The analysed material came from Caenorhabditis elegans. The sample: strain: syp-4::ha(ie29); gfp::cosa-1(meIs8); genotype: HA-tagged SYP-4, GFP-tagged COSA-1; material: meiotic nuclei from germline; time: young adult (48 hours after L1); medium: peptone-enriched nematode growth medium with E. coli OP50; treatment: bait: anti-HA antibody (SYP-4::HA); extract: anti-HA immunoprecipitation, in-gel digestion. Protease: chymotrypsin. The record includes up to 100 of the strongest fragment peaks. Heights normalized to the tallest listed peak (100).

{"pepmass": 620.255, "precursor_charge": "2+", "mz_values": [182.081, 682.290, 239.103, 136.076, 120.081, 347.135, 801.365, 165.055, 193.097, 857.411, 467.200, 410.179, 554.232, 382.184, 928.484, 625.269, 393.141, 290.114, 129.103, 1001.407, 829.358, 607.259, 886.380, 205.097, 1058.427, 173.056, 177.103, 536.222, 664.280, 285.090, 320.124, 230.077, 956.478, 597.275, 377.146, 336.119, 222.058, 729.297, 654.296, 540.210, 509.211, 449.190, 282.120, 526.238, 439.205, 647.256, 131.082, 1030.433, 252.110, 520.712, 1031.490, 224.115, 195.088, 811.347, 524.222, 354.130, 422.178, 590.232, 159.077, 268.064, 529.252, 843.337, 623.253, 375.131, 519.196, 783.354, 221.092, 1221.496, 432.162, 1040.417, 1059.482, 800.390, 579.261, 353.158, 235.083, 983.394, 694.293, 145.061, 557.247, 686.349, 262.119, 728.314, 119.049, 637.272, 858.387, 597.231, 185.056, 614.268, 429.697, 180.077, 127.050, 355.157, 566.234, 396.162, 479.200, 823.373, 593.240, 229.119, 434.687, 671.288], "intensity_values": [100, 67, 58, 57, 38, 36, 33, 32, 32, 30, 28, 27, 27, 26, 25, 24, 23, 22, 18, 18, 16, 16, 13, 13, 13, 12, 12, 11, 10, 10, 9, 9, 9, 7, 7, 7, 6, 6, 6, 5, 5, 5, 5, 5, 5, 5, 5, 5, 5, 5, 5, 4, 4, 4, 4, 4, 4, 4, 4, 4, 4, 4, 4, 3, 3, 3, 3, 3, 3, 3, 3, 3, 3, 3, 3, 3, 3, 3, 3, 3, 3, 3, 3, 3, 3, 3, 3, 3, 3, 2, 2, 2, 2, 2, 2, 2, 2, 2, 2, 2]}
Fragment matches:
mz,ion
120.081,F immonium
127.050,int GS-18
131.082,a2
136.076,Y immonium
145.061,int GS
159.077,b2
173.056,int GD
177.103,int GF-28
182.081,y1
195.088,int HG
205.097,int GF
221.092,y2-18
224.115,int NH-28
230.077,int GDG
239.103,y2
252.110,int NH
262.119,int GFG
282.120,int HGS
320.124,int FGD
336.119,y3-18
353.158,int HGSA
354.130,y3
377.146,int GFGD
382.184,a4
393.141,y4-18
396.162,int NHGS
410.179,b4
434.687,b10-18^2+
439.205,a5
449.190,b5-18
467.200,b5
520.712,b12-18^2+
526.238,a6
536.222,b6-18
540.210,y5-18
554.232,b6
597.231,y6-18
597.275,a7
607.259,b7-18
625.269,b7
654.296,a8
664.280,b8-18
682.290,b8
801.365,a9
811.347,b9-18
829.358,b9
858.387,a10
886.380,b10
983.394,b11-18
1001.407,b11
1030.433,a12
1040.417,b12-18
1058.427,b12
Leading candidate: SANHGSAGFGDGY (99%)
Formula: C52H70N16O20; Calculated mass: 1238.4952 Da; Backbone bonds with an ion: 10 of 12; Source protein: K Homology domain-containing protein (nova-1, A0A4V0ILI5); Location: 381-393; Termini: one end was not made by the enzyme